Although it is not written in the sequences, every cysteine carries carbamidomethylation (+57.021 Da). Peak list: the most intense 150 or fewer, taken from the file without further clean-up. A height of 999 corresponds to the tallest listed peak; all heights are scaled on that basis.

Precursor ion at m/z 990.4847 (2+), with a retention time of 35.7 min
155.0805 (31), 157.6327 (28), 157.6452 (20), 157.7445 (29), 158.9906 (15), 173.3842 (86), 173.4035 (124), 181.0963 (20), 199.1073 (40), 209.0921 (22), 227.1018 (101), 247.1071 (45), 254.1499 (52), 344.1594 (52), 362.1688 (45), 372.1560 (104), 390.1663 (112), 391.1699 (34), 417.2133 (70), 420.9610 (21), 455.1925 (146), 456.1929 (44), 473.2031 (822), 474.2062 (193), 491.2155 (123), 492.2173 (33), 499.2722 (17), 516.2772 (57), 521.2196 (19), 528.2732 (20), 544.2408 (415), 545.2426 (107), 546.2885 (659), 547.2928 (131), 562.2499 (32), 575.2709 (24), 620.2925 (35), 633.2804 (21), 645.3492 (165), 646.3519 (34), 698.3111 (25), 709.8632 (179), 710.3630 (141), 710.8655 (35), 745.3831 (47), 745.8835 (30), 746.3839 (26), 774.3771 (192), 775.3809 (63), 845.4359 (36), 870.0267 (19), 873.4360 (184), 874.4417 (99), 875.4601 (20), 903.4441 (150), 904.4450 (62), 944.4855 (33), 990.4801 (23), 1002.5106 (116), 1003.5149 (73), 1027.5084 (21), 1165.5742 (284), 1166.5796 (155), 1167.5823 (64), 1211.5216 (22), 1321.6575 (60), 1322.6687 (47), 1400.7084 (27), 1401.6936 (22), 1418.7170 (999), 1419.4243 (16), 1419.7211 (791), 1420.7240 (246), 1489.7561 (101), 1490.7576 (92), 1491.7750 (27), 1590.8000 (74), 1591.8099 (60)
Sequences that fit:
  [Formyl]-PTYTAPGVYVEEVPSSQK (fair)
Matched peaks: 546.2885 y5; 903.4441 y8; 1002.5106 y9; 1165.5742 y10; 1321.6575 y12; 1418.7170 y13; 709.8632 y13++; 1489.7561 y14; 745.3831 y14++; 1590.8000 y15; 227.1018 b2; 390.1663 b3; 491.2155 b4; 562.2499 b5; 528.2732 y5-H2O; 1400.7084 y13-H2O; 1401.6936 y13-NH3; 209.0921 b2-H2O; 372.1560 b3-H2O; 473.2031 b4-H2O; 544.2408 b5-H2O; 698.3111 b7-H2O; 199.1073 a2; 362.1688 a3; 990.4801 prec++; 155.0805 internal PG; 254.1499 internal PGV; 417.2133 internal PGVY; 391.1699 b3 isotope; 474.2062 b4-H2O isotope; 492.2173 b4 isotope; 545.2426 b5-H2O isotope; 547.2928 y5 isotope; 710.3630 y13++ isotope; 710.8655 y13++ 2nd isotope; 745.8835 y14++ isotope; 746.3839 y14++ 2nd isotope; 904.4450 y8 isotope; 1003.5149 y9 isotope; 1166.5796 y10 isotope; 1167.5823 y10 2nd isotope; 1322.6687 y12 isotope; 1419.7211 y13 isotope; 1420.7240 y13 2nd isotope; 1490.7576 y14 isotope; 1591.8099 y15 isotope

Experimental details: The biological source of the sample is Ferrimicrobium acidiphilum DSM 19497. Sample details: run type: fraction series; strain: DSM 19497; material: cells; fraction: basic reverse phase fraction 06. enzyme=trypsin. The spectra come from Orbitrap Fusion, and fragmentation was by HCD.